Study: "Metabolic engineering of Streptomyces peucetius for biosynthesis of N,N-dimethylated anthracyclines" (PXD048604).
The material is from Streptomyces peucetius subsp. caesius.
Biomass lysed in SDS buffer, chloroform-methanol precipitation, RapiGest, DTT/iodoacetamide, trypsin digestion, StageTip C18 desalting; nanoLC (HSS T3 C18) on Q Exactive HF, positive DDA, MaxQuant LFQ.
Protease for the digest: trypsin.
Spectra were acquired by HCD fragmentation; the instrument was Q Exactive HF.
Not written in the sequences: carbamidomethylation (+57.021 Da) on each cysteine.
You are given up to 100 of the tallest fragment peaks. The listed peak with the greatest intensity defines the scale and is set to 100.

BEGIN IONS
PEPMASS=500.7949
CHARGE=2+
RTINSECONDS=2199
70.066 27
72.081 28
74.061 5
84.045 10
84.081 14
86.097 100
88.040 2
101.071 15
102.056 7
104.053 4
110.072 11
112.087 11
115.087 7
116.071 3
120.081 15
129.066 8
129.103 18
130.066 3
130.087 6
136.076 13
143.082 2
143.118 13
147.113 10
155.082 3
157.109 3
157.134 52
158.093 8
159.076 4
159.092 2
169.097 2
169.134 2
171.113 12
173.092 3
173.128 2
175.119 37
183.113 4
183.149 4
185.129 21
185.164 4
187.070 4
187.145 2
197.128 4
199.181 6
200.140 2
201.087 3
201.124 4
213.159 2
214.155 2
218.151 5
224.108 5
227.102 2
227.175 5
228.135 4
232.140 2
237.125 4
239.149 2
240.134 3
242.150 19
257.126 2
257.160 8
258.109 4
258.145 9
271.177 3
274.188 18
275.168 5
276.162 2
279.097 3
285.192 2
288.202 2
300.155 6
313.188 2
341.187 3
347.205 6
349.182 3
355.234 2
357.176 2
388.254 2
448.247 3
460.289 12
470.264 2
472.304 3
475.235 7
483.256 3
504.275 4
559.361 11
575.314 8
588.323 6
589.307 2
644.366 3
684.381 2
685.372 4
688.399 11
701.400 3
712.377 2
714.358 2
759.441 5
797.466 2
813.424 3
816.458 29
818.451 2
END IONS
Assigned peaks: y1 = 175.12, y3 = 347.21, y4 = 460.29, y5 = 559.36, y6 = 688.40, y7 = 759.44, y8 = 816.46, b2 = 185.13, b3 = 242.15, b4 = 313.19, y1-H2O = 157.11, y1-NH3 = 158.09, y5-H2O^2 = 271.18, a2 = 157.13, a3 = 214.16, a4 = 285.19, internal GA-CO = 101.07, internal GA = 129.07, internal LG-CO = 143.12, internal AT-H2O = 155.08, internal LG = 171.11, internal AT = 173.09, internal VL-CO = 185.16, internal AE = 201.09, internal VL = 213.16, internal GAE = 258.11, internal AEV = 300.16, internal GAEV = 357.18, imm. V = 72.08, imm. T = 74.06, imm. E-H2O = 84.05, imm. L/I = 86.10, imm. E = 102.06, imm. R-NH3 = 112.09
Suggested sequence: ALGAEVLATR
Estimated probability: 0.99
Lower-ranked matches: none
Modifications: none
Chemical formula: C43H77N13O14
Theoretical neutral mass: 999.5713 Da
Taxon: Streptomyces peucetius
Precursor neutral mass: 999.575 Da
Residues whose order the peaks leave open: A1-L2, A8-T9